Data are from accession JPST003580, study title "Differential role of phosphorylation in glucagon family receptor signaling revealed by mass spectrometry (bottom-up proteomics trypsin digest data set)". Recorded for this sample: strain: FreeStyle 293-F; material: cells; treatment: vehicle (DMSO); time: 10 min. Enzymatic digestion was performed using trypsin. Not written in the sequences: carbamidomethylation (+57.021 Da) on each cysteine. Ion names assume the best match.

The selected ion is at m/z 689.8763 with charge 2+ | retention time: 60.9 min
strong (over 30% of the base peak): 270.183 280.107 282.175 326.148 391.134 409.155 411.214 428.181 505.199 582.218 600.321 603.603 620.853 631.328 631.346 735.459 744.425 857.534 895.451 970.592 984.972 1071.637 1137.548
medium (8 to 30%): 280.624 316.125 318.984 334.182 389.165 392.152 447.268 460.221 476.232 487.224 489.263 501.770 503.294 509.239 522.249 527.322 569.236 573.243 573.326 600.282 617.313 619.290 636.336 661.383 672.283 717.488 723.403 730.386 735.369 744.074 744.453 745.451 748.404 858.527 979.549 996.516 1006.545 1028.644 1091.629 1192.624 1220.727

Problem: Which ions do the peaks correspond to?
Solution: 503.294 (y4); 631.346 (y5); 744.425 (y6); 857.534 (y7); 970.592 (y8); 1071.637 (y9); 409.155 (b3); 748.404 (b6); 527.322 (y9-H2O++); 391.134 (b3-H2O); 617.313 (b5-H2O); 730.386 (b6-H2O); 280.107 (a2)

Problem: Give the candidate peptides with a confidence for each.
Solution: {"CFTLIIQSLQR": "confident"}

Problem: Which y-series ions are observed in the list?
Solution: y4, y5, y6, y7, y8 and y9.

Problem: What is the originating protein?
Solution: Protein zwilch homolog (ZWILCH, Q9H900), residues 369 to 379.

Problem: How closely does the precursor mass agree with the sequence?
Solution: Calculation gives m/z 689.8792, hence an error of -4.2 ppm.